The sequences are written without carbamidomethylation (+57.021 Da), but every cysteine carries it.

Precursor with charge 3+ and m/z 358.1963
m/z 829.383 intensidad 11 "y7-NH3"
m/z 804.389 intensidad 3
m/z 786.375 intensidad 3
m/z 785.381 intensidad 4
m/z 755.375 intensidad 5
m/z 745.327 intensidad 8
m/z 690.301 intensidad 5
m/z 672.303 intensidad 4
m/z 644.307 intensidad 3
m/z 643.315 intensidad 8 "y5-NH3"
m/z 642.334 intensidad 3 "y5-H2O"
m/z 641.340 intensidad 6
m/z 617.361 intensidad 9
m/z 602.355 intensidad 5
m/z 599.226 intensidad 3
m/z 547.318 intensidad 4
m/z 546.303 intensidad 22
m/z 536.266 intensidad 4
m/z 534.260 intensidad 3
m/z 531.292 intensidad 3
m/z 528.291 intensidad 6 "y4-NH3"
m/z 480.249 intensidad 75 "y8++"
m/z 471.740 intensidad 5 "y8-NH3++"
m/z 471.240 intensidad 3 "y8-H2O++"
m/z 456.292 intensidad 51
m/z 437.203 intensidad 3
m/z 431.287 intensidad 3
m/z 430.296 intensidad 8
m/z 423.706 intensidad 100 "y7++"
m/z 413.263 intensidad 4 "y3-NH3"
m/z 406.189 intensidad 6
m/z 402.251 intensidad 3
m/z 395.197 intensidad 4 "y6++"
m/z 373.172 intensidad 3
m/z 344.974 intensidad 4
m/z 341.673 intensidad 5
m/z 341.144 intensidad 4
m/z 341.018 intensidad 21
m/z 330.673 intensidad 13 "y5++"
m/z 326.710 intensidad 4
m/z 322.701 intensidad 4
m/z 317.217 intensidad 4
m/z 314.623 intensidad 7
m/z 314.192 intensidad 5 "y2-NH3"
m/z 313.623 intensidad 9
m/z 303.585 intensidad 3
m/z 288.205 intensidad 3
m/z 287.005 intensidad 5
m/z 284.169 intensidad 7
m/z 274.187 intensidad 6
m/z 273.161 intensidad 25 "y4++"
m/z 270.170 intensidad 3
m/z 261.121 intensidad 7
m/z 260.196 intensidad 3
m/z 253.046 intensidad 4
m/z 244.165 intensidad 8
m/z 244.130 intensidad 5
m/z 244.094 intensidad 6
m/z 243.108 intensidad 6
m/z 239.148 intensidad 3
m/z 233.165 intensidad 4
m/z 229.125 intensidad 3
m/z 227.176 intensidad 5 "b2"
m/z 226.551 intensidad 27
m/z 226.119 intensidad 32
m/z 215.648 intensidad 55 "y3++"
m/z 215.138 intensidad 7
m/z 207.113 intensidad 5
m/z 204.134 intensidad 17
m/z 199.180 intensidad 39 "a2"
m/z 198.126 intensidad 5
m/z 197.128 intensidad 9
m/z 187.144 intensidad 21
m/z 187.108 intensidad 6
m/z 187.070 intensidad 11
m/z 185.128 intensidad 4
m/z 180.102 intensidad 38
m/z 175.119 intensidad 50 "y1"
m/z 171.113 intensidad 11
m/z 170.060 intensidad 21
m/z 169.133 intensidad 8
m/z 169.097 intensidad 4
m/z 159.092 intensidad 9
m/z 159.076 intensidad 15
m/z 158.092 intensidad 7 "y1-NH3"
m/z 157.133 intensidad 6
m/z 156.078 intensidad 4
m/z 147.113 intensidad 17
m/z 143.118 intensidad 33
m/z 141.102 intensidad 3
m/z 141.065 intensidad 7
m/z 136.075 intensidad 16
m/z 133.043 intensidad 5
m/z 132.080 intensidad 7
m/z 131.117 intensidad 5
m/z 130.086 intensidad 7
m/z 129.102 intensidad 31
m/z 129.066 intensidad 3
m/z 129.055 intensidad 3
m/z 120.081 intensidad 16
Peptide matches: {"ILGEDDVRR": 0.99}
PTMs: none
Chemical formula: C44H77N15O16
Matched intensity: 37%
Bond coverage: 7 of 8
Protein match: Bifunctional protein PyrR (pyrR, A0ABX5QSF6)
Neutral mass: 1071.567 Da
Order taken from the database: V7-R8

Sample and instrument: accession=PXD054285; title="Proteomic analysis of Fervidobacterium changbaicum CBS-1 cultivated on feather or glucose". The sample was prepared from Fervidobacterium changbaicum. Digest: trypsin. These spectra were measured on Orbitrap Exploris 480.